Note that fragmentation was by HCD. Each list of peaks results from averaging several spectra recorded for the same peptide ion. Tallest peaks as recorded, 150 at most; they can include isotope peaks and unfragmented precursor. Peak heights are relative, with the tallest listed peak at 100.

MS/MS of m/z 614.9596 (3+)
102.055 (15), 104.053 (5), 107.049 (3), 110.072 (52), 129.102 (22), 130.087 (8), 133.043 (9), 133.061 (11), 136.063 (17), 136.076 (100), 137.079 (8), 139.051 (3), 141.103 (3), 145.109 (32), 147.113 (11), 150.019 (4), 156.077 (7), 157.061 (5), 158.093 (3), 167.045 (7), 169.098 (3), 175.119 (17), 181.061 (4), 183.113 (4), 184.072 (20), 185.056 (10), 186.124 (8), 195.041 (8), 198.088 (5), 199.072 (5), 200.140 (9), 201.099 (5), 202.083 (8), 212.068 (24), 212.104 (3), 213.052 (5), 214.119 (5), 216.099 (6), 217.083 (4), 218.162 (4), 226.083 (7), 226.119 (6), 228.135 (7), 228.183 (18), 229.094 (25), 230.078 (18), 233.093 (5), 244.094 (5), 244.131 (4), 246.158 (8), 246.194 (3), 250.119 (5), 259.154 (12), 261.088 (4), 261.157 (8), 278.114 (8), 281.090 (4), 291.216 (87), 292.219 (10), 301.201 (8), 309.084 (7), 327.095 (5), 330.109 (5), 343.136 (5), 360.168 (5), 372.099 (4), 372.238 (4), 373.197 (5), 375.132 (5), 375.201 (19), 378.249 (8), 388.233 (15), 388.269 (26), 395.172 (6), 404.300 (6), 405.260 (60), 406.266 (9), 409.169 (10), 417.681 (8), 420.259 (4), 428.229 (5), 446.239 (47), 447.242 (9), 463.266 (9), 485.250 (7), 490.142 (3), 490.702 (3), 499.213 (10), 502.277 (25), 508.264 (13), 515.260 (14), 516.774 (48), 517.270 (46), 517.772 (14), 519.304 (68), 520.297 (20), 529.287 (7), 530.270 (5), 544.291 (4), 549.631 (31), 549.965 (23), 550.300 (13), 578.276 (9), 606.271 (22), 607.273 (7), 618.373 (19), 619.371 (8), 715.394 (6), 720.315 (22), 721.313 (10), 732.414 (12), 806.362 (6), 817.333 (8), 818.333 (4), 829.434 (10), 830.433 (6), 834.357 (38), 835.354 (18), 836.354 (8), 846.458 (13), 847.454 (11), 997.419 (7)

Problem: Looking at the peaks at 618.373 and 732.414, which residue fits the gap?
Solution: The peaks are 114.041 apart, matching asparagine (N) with residue mass 114.043.

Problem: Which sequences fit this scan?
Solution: [iTRAQ4plex]-TEAC[Carbamidomethyl]NNYNNVNNK[iTRAQ4plex]
Assignment confidence: firm

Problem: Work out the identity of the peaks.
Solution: E immonium = 102.055, C(cam) immonium = 133.043, Y immonium = 136.076, Y immonium isotope = 137.079, cleaved tag = 145.109, int(NV-CO) = 186.124, int(NN-CO) = 201.099, int(NV) = 214.119, a1 = 218.162, int(NN) = 229.094, b1 = 246.158, int(NY-CO) = 250.119, int(NY) = 278.114, y1 = 291.216, y1 isotope = 292.219, b2 = 375.201, y2-NH3 = 388.233, y2 = 405.260, y2 isotope = 406.266, b3-H2O = 428.229, b3 = 446.239, b3 isotope = 447.242, y3-NH3 = 502.277, y3 = 519.304, a4 = 578.276, b4 = 606.271, b4 isotope = 607.273, y4 = 618.373, y4 isotope = 619.371, y5-NH3 = 715.394, b5 = 720.315, b5 isotope = 721.313, y5 = 732.414, a6 = 806.362, b6-NH3 = 817.333, b6-NH3 isotope = 818.333, y6-NH3 = 829.434, y6-NH3 isotope = 830.433, b6 = 834.357, b6 isotope = 835.354, b6 2nd isotope = 836.354, y6 = 846.458, y6 isotope = 847.454, b7 = 997.419

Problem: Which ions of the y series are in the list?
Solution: y1, y2, y3, y4, y5 and y6.

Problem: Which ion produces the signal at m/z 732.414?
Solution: m/z 732.414 is due to y5, that is, the last 5 residues (NVNNK), charge 1+.

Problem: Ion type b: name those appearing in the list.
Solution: b1, b2, b3, b4, b5, b6 and b7.